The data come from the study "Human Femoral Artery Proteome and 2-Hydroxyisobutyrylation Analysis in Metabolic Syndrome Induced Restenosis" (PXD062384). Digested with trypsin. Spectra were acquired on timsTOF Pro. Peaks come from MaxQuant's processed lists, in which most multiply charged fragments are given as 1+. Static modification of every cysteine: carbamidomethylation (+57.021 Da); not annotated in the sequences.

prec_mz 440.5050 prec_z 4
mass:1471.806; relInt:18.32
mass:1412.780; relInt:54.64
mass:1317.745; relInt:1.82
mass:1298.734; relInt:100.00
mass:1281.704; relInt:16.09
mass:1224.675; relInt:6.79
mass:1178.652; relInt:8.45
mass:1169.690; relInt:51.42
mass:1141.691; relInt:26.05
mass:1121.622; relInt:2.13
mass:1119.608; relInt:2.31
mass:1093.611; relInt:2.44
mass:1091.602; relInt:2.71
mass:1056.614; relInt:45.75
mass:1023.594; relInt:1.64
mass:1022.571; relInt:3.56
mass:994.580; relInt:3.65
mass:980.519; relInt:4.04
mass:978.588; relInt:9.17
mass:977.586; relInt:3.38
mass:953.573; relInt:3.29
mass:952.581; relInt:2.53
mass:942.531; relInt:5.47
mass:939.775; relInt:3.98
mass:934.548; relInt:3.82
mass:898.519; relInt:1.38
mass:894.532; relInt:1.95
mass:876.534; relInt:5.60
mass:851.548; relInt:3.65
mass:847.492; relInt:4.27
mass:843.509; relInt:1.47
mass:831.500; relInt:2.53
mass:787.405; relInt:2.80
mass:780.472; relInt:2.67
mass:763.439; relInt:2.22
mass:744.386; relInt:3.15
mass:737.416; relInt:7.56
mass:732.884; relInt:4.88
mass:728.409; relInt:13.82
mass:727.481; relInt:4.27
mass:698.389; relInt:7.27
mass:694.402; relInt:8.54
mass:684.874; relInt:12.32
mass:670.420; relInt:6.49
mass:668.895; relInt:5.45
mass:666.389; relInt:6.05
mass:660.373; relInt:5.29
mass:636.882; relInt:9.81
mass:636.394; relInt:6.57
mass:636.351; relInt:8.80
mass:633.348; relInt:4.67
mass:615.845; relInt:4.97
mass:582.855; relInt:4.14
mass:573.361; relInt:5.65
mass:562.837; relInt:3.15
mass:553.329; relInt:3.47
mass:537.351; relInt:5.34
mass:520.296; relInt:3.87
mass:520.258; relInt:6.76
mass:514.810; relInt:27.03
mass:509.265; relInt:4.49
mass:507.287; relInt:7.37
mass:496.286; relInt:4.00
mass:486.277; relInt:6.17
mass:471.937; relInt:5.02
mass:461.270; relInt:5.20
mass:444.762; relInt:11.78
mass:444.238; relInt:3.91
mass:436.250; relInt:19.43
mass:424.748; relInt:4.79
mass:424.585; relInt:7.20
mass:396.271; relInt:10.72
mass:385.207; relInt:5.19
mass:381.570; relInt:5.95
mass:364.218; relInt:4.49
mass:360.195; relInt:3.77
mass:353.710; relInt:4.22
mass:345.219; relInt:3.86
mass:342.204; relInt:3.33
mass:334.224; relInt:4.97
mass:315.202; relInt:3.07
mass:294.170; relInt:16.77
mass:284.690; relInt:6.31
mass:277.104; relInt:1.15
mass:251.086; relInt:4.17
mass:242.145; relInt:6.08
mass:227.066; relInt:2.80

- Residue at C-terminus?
  K, lysine.

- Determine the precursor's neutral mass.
  1757.991 Da [(m/z − 1.00728) × 4].

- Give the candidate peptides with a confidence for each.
  HRPELVRPALENSLK
Confidence: 90%
Next best: none close

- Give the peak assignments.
  294.170 b2, 342.204 int ELV, 436.250 y8++, 444.238 y4-NH3, 444.762 b7++, 461.270 y4, 496.286 int RPEL, 520.258 b4, 520.296 b9-NH3++, 633.348 b5, 698.389 b12-NH3++, 1056.614 b9, 1141.691 a10, 1169.690 b10, 1281.704 b11-NH3, 1298.734 b11, 1412.780 b12

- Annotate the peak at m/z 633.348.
  m/z 633.348 corresponds to b5, i.e. the first 5 residues (HRPEL), charge 1+.

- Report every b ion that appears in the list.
  b2, b4, b5, b7, b9, b10, b11 and b12.

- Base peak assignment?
  The ion at m/z 1298.734 is b11, corresponding to the first 11 residues (HRPELVRPALE), charge 1+.